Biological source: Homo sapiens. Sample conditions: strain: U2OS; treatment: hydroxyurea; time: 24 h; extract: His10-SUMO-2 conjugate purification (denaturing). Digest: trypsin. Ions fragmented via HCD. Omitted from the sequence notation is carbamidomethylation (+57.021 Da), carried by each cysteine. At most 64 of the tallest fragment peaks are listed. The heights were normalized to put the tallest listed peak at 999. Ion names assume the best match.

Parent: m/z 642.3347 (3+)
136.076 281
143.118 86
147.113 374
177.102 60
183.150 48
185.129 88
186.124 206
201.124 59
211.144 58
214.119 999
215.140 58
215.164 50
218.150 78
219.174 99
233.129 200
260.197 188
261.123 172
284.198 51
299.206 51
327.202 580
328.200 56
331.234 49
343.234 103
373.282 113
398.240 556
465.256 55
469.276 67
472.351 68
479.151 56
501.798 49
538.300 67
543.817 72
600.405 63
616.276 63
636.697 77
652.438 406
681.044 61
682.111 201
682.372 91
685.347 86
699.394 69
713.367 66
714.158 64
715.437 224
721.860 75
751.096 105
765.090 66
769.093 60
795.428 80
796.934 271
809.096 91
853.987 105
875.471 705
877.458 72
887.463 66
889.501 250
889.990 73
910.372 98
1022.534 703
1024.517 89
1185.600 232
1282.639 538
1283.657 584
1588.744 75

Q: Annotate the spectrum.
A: [(147.113, "y_1+ +K"), (260.197, "y_2+ +L"), (373.282, "y_3+ +L"), (472.351, "y_4+ +V"), (600.405, "y_5+ +Q"), (715.437, "y_6+ +D"), (875.471, "y_7+ +C"), (1022.534, "y_8+ +F"), (1185.600, "y_9+ +Y"), (1282.639, "y_10+ +P"), (685.347, "y_11++ +S"), (214.119, "b_2+ +[Carbamyl]-AV"), (327.202, "b_3+ +L"), (398.240, "b_4+ +A"), (469.276, "b_5+ +A"), (538.300, "b_6-H2O+"), (186.124, "a_2+"), (299.206, "a_3+"), (185.129, "internal LA"), (233.129, "internal PY-CO"), (261.123, "internal PY"), (284.198, "internal VLA"), (136.076, "imm(Y)")]

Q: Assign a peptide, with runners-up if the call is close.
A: [Carbamyl]-AVLAASSPYFCDQVLLK [firm]

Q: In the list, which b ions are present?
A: b2, b3, b4 and b5.

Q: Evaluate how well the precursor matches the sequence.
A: Since the calculated m/z is 642.3328, the error works out to +3.0 ppm.